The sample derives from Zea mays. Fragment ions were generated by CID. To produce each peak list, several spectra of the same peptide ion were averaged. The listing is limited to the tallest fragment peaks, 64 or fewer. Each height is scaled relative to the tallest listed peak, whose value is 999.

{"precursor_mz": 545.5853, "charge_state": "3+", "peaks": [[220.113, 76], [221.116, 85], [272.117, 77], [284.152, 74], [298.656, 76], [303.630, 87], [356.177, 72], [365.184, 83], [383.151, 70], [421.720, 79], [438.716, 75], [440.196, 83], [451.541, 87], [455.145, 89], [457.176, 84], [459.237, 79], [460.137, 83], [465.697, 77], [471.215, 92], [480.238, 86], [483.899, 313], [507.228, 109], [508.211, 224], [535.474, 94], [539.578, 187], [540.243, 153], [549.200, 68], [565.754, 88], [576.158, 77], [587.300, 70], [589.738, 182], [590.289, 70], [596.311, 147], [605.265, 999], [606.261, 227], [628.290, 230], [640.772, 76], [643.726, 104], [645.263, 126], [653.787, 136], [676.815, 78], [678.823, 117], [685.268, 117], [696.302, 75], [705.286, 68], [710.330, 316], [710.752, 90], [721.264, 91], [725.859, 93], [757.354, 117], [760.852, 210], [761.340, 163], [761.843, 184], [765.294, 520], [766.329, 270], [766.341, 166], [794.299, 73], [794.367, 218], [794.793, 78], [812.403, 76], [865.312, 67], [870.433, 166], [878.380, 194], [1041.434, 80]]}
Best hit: NTIQHYIC(+57.02)PSC(+57.02)NK, probability 99%
PTMs: carbamidomethylation on C8 and carbamidomethylation on C11 | Chemical formula: C68H107N21O22S2 | Backbone bonds with an ion: 9 of 12 | Order taken from the database: S10-K13
Peak labels:
m/z 383.15: y(6)(2+)
m/z 440.20: b(4)-17
m/z 507.23: b(8)-17(2+)
m/z 508.21: y(4)
m/z 539.58: parent-18(3+)
m/z 589.74: y(9)(2+)
m/z 605.27: y(5)
m/z 606.26: y(5) 13C
m/z 645.26: y(10)-17(2+)
m/z 653.79: y(10)(2+)
m/z 710.33: y(11)(2+)
m/z 757.35: b(6)
m/z 760.85: y(12)(2+)
m/z 765.29: y(6)
m/z 870.43: b(7)
m/z 878.38: y(7)
m/z 1041.43: y(8)